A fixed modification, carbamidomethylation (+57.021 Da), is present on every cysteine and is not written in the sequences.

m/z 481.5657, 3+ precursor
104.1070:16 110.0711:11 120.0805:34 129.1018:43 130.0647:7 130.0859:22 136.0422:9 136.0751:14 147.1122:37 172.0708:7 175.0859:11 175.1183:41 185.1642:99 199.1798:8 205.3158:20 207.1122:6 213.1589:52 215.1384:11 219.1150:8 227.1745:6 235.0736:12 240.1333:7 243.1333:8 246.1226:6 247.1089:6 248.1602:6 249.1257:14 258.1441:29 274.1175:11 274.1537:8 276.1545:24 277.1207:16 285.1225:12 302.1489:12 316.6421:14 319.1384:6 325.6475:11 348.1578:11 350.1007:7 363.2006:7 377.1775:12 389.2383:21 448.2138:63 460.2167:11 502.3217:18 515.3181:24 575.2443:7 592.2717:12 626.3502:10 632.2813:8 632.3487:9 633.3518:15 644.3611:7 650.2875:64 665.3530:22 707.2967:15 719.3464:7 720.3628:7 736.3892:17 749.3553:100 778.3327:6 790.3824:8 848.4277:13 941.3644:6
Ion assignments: y1 147.1122; y2 276.1545; y3 389.2383; y4 502.3217; y5 665.3530; y6 736.3892; b3 363.2006; b5 592.2717; b6 707.2967; b7 778.3327; b8 941.3644; y1-H2O 129.1018; y1-NH3 130.0859; y2-H2O 258.1441; b4-NH3 460.2167; b5-NH3 575.2443; int. AM[Dioxidation]L 348.1578; int. DAM[Dioxidation] 350.1007; immonium F 120.0805
Plausible peptides:
- KSFNDDAM[Dioxidation]LIEK (probable, 90%)
Modified residues: dioxidation on M8
Formula: C61H99N15O23S
Error: -0.4 ppm
Share of listed intensity explained: 30%
Bond coverage: 8 of 11
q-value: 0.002
From protein: Methylcrotonoyl-CoA carboxylase subunit alpha, mitochondrial (Mccc1, Q99MR8)
Location: 233-244
Protein's organism: Mus musculus
Measured neutral mass: 1441.675 Da

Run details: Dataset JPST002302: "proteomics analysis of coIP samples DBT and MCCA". The sample was obtained from Mus musculus. Recorded for this sample: genotype: wild type; treatment: anti-MCCA antibody pull-down. The peptides result from digestion with trypsin. Mass spectrometer: Q Exactive. Fragmentation method: HCD.